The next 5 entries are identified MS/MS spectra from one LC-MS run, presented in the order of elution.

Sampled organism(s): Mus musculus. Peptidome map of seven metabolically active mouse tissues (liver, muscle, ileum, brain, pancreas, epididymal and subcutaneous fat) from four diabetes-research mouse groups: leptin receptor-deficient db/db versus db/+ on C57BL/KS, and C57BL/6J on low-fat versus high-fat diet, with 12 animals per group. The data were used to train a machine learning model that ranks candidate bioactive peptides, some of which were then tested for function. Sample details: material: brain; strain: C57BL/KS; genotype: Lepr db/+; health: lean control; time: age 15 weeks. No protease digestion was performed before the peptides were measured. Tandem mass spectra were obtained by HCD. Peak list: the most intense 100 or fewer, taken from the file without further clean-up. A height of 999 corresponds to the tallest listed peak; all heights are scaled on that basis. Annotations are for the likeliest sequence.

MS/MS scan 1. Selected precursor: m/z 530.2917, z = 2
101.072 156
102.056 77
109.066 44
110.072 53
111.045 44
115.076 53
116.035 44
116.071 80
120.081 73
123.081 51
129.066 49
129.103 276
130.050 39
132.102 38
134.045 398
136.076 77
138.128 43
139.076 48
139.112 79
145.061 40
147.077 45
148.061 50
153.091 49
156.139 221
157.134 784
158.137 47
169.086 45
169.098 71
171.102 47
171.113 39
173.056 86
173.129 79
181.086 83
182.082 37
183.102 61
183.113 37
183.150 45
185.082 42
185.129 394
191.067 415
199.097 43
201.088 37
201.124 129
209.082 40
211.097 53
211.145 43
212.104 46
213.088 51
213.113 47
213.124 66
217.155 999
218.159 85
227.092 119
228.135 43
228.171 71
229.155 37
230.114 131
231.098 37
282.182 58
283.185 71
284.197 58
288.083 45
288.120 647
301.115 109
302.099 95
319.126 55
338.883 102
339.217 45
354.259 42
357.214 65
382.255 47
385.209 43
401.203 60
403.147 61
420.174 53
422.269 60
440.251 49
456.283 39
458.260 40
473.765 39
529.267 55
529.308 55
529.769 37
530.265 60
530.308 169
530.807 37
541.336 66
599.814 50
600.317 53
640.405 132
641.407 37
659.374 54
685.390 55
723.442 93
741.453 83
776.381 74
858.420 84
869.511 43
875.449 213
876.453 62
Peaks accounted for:
- Q immonium, 101.072
- E immonium, 102.056
- y1-H2O, 116.035
- y1, 134.045
- a2, 157.134
- a2 M+1, 158.137
- y2-H2O, 173.056
- b2, 185.129
- y2, 191.067
- b3, 284.197
- y3-H2O, 301.115
- y3-NH3, 302.099
- y3, 319.126
- int. VKE, 357.214
- y4-NH3, 403.147
- y4, 420.174
- int. VKEV, 456.283
- int. KEVT, 458.260
- b5, 541.336
- b6, 640.405
- b6 M+1, 641.407
- b7-H2O, 723.442
- b7, 741.453
- y7, 776.381
- y8-NH3, 858.420
- b8, 869.511
- y8, 875.449
- y8 M+1, 876.453
Proposed sequence: AIVKEVTQGD [99%]
Mods: none

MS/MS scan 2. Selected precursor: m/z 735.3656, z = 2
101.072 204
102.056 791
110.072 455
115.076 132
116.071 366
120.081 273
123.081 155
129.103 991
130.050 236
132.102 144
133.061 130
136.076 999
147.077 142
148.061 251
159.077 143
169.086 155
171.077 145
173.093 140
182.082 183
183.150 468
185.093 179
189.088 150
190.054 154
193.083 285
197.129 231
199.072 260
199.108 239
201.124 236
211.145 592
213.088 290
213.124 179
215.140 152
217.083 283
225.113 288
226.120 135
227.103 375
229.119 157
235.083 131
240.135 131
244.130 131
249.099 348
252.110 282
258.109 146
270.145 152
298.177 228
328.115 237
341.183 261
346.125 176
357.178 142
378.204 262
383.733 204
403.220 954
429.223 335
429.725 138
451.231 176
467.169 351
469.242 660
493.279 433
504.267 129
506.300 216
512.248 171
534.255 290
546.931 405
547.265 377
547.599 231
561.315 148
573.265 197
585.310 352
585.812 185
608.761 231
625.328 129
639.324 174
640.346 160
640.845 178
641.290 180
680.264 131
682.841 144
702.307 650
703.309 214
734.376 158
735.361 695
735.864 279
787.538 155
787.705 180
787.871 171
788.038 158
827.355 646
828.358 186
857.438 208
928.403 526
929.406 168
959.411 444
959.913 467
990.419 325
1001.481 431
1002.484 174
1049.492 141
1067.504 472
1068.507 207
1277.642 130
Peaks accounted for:
- Q immonium, 101.072
- a2, 185.093
- y2, 193.083
- b2, 213.088
- b3, 341.183
- y4, 403.220
- b4-H2O, 451.231
- b4, 469.242
- y5, 504.267
- b10²⁺, 534.255
- b12²⁺, 639.324
- b13²⁺, 682.841
- p²⁺, 735.361
- p²⁺ M+1, 735.864
- y10, 1001.481
- y10 M+1, 1002.484
- b10-H2O, 1049.492
- b10, 1067.504
- b10 M+1, 1068.507
- b12, 1277.642
Proposed sequence: PDKQPPDTSTPLSS [99%]
Mods: none

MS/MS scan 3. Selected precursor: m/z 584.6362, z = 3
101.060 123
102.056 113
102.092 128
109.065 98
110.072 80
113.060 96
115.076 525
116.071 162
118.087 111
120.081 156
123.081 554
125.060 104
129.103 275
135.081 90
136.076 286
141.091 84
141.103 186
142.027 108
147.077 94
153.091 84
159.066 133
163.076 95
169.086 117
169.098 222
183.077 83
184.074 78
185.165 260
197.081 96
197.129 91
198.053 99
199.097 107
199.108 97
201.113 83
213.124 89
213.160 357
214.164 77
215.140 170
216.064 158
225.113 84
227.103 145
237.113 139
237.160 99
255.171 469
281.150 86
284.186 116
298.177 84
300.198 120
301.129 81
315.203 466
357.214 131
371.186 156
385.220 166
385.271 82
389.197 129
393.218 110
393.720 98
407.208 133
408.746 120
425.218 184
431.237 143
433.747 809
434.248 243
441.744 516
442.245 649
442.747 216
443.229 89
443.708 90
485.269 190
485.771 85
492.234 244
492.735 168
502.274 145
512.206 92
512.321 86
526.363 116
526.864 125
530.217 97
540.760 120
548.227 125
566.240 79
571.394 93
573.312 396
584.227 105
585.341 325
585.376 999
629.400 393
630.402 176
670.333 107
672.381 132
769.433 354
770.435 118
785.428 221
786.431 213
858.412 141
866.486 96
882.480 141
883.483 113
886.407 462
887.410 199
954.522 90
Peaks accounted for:
- E immonium, 102.056
- F immonium, 120.081
- y8²⁺, 385.220
- y4, 431.237
- y9²⁺, 433.747
- y9²⁺ M+1, 434.248
- b8²⁺, 443.708
- b9²⁺, 492.234
- b9²⁺ M+1, 492.735
- y5, 502.274
- b10²⁺, 540.760
- y6, 573.312
- b6, 670.333
- y7, 672.381
- y8, 769.433
- y8 M+1, 770.435
- a8, 858.412
- y9, 866.486
- b8, 886.407
- b8 M+1, 887.410
Proposed sequence: PFRPGDSEPPVAAGAQR [99%]
Mods: none

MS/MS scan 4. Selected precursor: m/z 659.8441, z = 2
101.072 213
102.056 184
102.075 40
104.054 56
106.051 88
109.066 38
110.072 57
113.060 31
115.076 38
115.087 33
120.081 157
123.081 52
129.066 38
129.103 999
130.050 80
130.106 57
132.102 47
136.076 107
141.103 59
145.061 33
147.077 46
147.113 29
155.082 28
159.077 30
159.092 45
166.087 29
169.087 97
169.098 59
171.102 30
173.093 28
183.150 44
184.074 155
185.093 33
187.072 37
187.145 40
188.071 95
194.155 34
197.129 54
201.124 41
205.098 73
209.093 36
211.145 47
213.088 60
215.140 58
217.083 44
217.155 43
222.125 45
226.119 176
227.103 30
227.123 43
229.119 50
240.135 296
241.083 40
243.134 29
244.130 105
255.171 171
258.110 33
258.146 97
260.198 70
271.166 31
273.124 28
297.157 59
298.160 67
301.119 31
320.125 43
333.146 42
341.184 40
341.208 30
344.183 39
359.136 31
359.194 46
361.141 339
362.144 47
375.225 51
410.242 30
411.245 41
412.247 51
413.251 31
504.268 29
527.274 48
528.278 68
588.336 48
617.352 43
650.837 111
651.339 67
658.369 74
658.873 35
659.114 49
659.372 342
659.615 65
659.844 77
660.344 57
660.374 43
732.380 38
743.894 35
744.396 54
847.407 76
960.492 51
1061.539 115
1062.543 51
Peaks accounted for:
- a1, 102.056
- y1, 132.102
- b2-H2O, 240.135
- b2, 258.146
- y2, 260.198
- b3-H2O, 341.184
- b3, 359.194
- y3, 375.225
- y4, 504.268
- y5, 617.352
- p-H2O²⁺, 650.837
- p-H2O²⁺ M+1, 651.339
- p²⁺, 659.844
- p²⁺ M+1, 660.344
- y6, 732.380
- y7, 847.407
- y8, 960.492
- y9, 1061.539
- y9 M+1, 1062.543
Proposed sequence: EKTIDDLEDKL [99%]
Mods: none

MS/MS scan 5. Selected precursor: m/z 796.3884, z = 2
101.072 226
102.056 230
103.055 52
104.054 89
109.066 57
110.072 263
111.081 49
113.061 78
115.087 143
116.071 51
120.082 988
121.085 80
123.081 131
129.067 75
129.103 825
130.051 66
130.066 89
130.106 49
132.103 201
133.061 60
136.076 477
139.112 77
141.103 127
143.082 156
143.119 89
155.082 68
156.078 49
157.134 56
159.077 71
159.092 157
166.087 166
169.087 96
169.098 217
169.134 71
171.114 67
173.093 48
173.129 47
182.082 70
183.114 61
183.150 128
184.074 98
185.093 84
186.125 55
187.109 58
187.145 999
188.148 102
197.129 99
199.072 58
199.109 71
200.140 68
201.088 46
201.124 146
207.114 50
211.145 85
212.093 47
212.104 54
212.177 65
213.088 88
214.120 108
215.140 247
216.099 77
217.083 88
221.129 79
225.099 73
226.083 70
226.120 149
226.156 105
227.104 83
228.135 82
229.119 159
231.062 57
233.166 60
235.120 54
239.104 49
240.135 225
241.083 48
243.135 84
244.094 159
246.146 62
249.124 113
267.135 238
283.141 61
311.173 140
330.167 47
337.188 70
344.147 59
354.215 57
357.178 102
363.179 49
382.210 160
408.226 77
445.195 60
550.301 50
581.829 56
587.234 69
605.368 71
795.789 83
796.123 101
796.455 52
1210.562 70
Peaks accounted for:
- Q immonium, 101.072
- M immonium, 104.054
- a2, 115.087
- F immonium, 120.082
- F immonium M+1, 121.085
- b2, 143.082
- y1, 166.087
- a3, 186.125
- int. GPG, 212.104
- b3, 214.120
- int. AGP, 226.120
- int. AAP, 240.135
- y2-H2O, 249.124
- y2, 267.135
- int. PGQ, 283.141
- b4, 311.173
- int. APAP, 337.188
- a5, 354.215
- b5, 382.210
- int. PAPAA, 408.226
- b7, 550.301
- y12, 1210.562
Proposed sequence: AAAPAPAAGPGQMSFTF [90%]
Mods: none